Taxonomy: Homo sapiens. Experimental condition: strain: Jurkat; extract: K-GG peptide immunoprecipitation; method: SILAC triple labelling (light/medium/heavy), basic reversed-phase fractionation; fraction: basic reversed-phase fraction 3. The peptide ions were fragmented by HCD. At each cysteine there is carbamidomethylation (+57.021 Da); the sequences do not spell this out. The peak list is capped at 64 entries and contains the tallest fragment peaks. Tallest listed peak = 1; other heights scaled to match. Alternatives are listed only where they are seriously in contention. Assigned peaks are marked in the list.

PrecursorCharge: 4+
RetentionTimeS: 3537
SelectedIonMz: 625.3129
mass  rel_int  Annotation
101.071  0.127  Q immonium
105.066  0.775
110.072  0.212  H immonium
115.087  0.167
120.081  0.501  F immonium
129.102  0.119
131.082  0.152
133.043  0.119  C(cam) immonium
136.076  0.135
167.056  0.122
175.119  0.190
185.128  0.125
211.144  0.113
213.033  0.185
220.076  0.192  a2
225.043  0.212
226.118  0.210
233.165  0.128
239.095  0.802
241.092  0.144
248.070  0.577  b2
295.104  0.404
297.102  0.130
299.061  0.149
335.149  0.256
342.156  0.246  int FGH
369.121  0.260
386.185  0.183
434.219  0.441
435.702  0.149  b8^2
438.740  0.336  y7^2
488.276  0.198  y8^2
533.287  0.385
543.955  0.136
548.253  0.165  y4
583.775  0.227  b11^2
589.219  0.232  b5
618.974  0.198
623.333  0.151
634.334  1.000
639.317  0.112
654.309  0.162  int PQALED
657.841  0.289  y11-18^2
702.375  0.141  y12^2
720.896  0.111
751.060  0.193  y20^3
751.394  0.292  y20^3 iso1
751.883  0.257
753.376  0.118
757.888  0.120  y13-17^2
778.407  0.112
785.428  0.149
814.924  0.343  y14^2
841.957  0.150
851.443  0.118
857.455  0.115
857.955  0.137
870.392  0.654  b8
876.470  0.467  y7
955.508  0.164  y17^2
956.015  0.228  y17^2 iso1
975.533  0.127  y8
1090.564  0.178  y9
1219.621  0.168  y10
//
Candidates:
1. SCFGHPLAPQALEDVKTVVCRN 90%
Elemental formula: C107H172N32O33S2
Mass error: +0.8 ppm
Taxon: Homo sapiens
Precursor neutral mass: 2497.222 Da